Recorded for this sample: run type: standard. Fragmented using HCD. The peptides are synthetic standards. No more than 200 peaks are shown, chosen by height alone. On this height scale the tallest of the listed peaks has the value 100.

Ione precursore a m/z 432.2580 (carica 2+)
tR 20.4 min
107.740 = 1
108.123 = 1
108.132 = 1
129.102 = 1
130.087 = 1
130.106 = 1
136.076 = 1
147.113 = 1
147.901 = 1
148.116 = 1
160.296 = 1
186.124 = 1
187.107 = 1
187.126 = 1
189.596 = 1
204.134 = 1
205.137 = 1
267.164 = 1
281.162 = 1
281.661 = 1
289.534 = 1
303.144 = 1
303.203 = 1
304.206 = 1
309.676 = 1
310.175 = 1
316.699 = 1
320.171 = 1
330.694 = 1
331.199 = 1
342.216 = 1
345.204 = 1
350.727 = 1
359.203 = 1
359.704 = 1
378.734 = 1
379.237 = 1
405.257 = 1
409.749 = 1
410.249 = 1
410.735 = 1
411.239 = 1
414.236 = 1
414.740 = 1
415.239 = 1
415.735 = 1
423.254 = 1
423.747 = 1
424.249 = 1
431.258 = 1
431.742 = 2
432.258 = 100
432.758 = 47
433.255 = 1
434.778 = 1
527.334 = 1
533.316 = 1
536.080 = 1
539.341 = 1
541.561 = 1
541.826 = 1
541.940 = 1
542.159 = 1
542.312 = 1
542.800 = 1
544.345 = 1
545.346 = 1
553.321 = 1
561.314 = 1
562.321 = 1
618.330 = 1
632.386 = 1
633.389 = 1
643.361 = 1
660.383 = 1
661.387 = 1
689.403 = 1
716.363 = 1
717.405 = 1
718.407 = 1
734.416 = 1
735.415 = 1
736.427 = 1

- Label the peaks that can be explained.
  m/z 129.10: y1-H2O
m/z 130.09: y1-NH3
m/z 130.11: y1-H2O isotope
m/z 136.08: imm. Y
m/z 147.11: y1
m/z 148.12: y1 isotope
m/z 186.12: y2-H2O
m/z 187.11: y2-NH3
m/z 187.13: y2-H2O isotope
m/z 204.13: y2
m/z 205.14: y2 isotope
m/z 281.16: b4^2+
m/z 281.66: b4^2+ isotope
m/z 303.14: b2-NH3
m/z 303.20: y3
m/z 304.21: y3 isotope
m/z 320.17: b2
m/z 330.69: b5^2+
m/z 342.22: y6-NH3^2+
m/z 350.73: y6^2+
m/z 359.20: b6^2+
m/z 359.70: b6^2+ isotope
m/z 405.26: a3
m/z 414.24: y4-NH3
m/z 423.25: precursor-H2O^2+
m/z 423.75: precursor-NH3^2+
m/z 424.25: precursor-NH3^2+ isotope
m/z 432.26: precursor^2+
m/z 432.76: precursor^2+ isotope
m/z 533.32: a4
m/z 544.35: y5
m/z 545.35: y5 isotope
m/z 561.31: b4
m/z 562.32: b4 isotope
m/z 632.39: a5
m/z 633.39: a5 isotope
m/z 643.36: b5-NH3
m/z 660.38: b5
m/z 661.39: b5 isotope
m/z 717.41: b6
m/z 718.41: b6 isotope

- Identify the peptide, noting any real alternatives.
  YRIQVGK
Match confidence: probable

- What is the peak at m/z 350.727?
  m/z 350.727 corresponds to y6^2+, i.e. the last 6 residues (RIQVGK), charge 2+.